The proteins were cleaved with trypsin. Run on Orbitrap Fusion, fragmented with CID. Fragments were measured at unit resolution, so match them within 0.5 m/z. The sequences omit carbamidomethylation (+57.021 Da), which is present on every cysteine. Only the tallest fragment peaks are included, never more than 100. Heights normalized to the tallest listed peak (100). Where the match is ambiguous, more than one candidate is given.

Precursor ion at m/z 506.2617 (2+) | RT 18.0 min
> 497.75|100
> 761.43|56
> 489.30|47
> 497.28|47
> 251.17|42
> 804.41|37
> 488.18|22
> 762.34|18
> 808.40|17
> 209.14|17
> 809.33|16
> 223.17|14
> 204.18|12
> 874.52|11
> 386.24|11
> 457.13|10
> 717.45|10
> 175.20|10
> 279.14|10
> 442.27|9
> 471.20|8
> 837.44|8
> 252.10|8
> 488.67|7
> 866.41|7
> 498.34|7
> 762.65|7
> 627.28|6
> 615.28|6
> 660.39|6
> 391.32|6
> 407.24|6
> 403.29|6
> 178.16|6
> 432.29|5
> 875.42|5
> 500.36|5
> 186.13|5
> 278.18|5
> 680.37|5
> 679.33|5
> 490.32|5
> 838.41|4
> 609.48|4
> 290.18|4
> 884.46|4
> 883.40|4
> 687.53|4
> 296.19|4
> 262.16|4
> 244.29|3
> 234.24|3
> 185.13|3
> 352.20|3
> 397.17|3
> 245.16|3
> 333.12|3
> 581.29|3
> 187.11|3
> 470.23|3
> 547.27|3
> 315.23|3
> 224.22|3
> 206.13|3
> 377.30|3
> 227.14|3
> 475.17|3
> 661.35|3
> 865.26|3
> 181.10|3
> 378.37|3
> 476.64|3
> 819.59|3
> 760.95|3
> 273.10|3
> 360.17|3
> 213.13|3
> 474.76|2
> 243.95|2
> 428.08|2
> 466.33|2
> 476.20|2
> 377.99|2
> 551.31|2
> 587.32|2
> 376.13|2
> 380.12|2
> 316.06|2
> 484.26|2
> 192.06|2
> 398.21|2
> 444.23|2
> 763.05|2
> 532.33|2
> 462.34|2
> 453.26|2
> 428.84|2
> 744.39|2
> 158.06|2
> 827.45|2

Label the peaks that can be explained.
175.20 → y1
290.18 → y2
403.29 → y3
660.39 → y5
761.43 → y6
874.52 → y7
251.17 → b2
352.20 → b3
837.44 → b7
386.24 → y3-NH3
462.34 → b4-H2O
223.17 → a2
497.28 → parent-H2O 2+
661.35 → y5 M+1
762.34 → y6 M+1
838.41 → b7 M+1
875.42 → y7 M+1

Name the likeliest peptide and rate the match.
1. HLTQEIDR, 0.99

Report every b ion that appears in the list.
b2, b3 and b7.

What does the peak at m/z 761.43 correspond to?
You are looking at y6 at m/z 761.43, which corresponds to the last 6 residues (TQEIDR), charge 1+.

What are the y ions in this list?
y1, y2, y3, y5, y6 and y7.

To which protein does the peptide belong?
Coiled-coil domain-containing protein 6 (AB1Y20_021855, A0AB34JMP1), residues 209 to 216.